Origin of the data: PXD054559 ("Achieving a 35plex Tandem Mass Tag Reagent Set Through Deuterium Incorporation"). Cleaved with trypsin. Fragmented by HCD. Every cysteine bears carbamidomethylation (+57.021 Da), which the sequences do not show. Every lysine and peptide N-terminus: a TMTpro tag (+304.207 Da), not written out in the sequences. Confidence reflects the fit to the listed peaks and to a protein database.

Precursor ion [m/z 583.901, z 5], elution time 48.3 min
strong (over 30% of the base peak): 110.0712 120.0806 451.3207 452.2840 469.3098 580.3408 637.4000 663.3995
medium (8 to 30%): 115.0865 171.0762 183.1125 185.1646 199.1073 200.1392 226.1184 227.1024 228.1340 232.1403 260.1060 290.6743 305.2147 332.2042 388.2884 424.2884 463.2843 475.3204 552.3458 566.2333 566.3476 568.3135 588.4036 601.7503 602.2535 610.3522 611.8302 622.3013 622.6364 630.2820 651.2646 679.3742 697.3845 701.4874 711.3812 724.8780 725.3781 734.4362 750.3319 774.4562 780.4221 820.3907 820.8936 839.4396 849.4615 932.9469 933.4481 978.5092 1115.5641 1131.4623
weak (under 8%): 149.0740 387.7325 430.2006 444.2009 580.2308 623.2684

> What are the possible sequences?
{"FQMQVLPQCGHAVHEDAPDK": "near certain, 99%"}

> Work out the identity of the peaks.
110.0712 -> H immonium | 120.0806 -> F immonium | 200.1392 -> int(QV-28) | 226.1184 -> int(PQ) | 228.1340 -> int(QV) | 260.1060 -> int(QM) | 305.2147 -> intact tag | 332.2042 -> y3^2 | 424.2884 -> a1 | 451.3207 -> y1 | 452.2840 -> b1 | 552.3458 -> a2 | 566.3476 -> y2 | 580.2308 -> int(PQCGH) | 580.3408 -> b2 | 622.3013 -> y14^3 | 622.6364 -> y14^3 M+1 | 651.2646 -> int(PQCGHA) | 663.3995 -> y3 | 711.3812 -> b3 | 734.4362 -> y4 | 820.3907 -> y12^2 | 820.8936 -> y12^2 M+1 | 839.4396 -> b4 | 849.4615 -> y5 | 932.9469 -> y14^2 | 933.4481 -> y14^2 M+1 | 978.5092 -> y6 | 1115.5641 -> y7

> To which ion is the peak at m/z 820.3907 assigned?
m/z 820.3907 represents y12^2, namely the last 12 residues (CGHAVHEDAPDK), charge 2+.